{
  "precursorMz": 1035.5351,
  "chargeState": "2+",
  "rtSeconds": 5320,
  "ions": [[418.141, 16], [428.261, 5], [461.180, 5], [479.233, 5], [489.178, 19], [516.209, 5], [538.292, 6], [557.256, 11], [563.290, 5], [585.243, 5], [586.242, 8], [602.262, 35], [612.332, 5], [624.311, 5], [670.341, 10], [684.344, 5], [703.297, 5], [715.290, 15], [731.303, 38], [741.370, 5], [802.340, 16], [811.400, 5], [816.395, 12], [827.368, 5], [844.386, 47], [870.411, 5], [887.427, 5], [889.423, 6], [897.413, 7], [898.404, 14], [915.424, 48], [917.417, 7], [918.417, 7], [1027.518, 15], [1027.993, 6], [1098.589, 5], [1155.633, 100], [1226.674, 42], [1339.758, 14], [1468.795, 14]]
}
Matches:
- C(pam)DQALELAPDDNSLLLLR (confidence 0.90)
Chemical formula: C88H148N24O31S
Theoretical neutral mass: 2069.0463 Da
Mass error: +4.5 ppm
Intensity explained: 71%
Backbone bonds with an ion: 6 of 17
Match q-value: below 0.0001
Source protein: LON peptidase N-terminal domain and RING finger protein 2 (LONRF2, Q1L5Z9)
Stretches of unproven order: C1-Q3, P9-R18
Peak annotations: 1155.633: y(10), 1226.674: y(11), 1339.758: y(12), 1468.795: y(13), 418.141: b(3), 489.178: b(4), 602.262: b(5), 731.303: b(6), 844.386: b(7), 915.424: b(8), 827.368: b(7)-NH3, 897.413: b(8)-H2O, 898.404: b(8)-NH3, 461.180: a(4), 816.395: a(7), 887.427: a(8)

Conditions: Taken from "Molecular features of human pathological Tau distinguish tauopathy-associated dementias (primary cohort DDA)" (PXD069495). The sample was obtained from Homo sapiens. Enzymatic digestion was performed using trypsin. For these measurements the instrument was timsTOF Pro.